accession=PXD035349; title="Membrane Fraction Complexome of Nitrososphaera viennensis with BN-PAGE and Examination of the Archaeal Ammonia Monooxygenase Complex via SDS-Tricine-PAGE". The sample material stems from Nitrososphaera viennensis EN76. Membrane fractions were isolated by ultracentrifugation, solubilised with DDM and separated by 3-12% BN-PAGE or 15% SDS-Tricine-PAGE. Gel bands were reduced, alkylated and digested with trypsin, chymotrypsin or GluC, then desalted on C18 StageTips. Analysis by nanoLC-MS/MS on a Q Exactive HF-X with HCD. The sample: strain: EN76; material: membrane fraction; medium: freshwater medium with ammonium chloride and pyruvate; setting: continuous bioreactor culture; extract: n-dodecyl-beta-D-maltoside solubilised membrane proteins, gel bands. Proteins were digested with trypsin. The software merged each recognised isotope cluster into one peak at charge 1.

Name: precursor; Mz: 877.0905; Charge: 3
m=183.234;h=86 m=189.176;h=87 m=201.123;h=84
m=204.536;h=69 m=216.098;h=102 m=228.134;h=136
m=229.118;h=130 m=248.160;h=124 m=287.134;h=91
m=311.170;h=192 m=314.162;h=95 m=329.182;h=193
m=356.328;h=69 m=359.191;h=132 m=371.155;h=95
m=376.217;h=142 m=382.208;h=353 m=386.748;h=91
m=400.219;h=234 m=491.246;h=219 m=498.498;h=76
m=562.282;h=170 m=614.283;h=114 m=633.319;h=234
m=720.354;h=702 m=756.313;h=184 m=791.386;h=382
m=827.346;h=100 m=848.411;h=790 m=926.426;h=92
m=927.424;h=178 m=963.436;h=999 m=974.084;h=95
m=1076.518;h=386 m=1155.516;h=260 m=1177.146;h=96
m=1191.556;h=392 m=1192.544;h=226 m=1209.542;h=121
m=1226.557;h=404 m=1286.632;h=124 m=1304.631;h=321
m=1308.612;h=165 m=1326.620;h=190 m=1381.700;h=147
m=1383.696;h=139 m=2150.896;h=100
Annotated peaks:
m/z 963.436: y10
m/z 848.411: y9
m/z 720.354: y7
m/z 1226.557: b13
m/z 1191.556: y12
m/z 1076.518: y11
m/z 791.386: y8
m/z 382.208: b4-H2O
m/z 1304.631: y13
m/z 1155.516: b12
m/z 633.319: y6
m/z 400.219: b4
m/z 491.246: y4
m/z 329.182: b3
m/z 311.170: b3-H2O
m/z 562.282: y5
m/z 1308.612: b14-NH3
m/z 376.217: y3
m/z 228.134: b2
m/z 359.191: y3-NH3
m/z 229.118: internal-ID
m/z 248.160: y2
m/z 1286.632: y13-H2O
m/z 1209.542: b13-NH3
m/z 216.098: internal-NT
m/z 371.155: internal-PTGD
m/z 287.134: internal-NTA
m/z 201.123: internal-ID-CO
Interpretation: INTAPTGDGVNDAVIDLN(deam)GASAADQTK (confidence 0.99)
Modifications: deamidation on N18 | Formula: C108H177N31O45 | Theoretical neutral mass: 2628.2515 Da | Precursor mass error: -0.7 ppm | Matched intensity: 77% | Cleavages seen: 17 of 26 | Protein: Uncharacterized protein (NVIE_016740, A0A060HS03) | Residues: 141-167 | Neutral mass: 2628.250 Da | Order not shown by the fragments: I1-N2, P5-D12, T26-K27